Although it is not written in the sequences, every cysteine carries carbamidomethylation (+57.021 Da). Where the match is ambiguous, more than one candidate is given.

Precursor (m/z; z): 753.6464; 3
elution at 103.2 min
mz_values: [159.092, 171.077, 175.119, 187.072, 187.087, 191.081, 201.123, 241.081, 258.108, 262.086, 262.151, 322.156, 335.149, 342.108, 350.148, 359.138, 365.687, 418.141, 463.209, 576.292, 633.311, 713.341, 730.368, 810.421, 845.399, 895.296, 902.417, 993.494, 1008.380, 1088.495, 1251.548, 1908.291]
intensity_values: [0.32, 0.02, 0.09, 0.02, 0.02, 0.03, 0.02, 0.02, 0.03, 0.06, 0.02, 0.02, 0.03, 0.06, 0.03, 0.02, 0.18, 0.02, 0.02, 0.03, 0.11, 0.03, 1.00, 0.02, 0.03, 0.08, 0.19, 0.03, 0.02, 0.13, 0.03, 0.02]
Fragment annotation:
mz,ion
159.092,immonium W
175.119,y1
258.108,int QE
262.086,b2
322.156,int YW-CO
335.149,y2
350.148,int YW
359.138,int WGD
365.687,y6²⁺
418.141,int ECQ
463.209,y3
576.292,y4
633.311,y5
713.341,y6-NH3
730.368,y6
845.399,y7
895.296,b7
902.417,y8
1008.380,b8
1088.495,y9
1251.548,y10
Assignment: TCSECQELYWGDPGLQCR
Confidence in the match: 99%
Molecular formula: C93H139N27O33S3
Theoretical neutral mass: 2257.9191 Da
Backbone bonds with an ion: 12 of 17
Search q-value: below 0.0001
Protein: Laminin subunit beta-2 (Lamb2, Q61292)
Position in protein: 1125-1142
Precursor neutral mass: 2257.917 Da
Order not fixed by the main ion series: T1-C2, S3-E7

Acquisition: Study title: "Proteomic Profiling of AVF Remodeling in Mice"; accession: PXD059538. Species sampled: Mus musculus. Conditions of this sample: material: inferior vena cava tissue; time: postoperative day 7. Proteins were proteolysed with trypsin. The instrument in this experiment was Q Exactive HF.